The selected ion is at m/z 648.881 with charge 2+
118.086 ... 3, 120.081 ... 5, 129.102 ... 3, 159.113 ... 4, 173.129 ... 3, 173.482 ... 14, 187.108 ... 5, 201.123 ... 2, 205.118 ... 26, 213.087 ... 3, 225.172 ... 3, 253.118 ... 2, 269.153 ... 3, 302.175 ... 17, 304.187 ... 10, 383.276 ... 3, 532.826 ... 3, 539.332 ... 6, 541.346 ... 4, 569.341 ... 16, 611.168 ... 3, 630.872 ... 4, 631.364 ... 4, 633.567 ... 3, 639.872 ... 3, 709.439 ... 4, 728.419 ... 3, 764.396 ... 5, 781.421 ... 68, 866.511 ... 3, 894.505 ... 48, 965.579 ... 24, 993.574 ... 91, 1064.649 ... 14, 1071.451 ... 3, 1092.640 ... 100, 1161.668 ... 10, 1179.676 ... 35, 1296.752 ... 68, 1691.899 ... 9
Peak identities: y1 at 118.086; y2 at 205.118; y3 at 304.187; y6 at 631.364; y7 at 728.419; b3 at 383.276; b5 at 569.341; b7 at 781.421; b8 at 894.505; b9 at 993.574; b10 at 1092.640; b11 at 1179.676; y2-H2O at 187.108; b7-NH3 at 764.396; b11-H2O at 1161.668; a5 at 541.346; a8 at 866.511; a9 at 965.579; a10 at 1064.649; parent-H2O^2+ at 639.872; parent at 1296.752; int PD at 213.087
Peptide matches:
#1 RLIGEPDLVVSV (99%)
Mods: none
Chemical formula: C58H101N15O18
Matched intensity: 86%
Cleavages seen: 8 of 11
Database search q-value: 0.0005
Source protein: RecQ-mediated genome instability protein 1 (RMI1, Q9H9A7)
Position in protein: 209-220

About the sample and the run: Sample organism: Homo sapiens. Experimental condition: run type: fraction series; strain: SK-N-MC expressing HLA-A*02:01; material: cells; health: Ewing sarcoma; treatment: untreated; extract: HLA class I peptides (bb7.2 immunoprecipitation); fraction: 8. No protease was added before measurement. Measured on Orbitrap Fusion.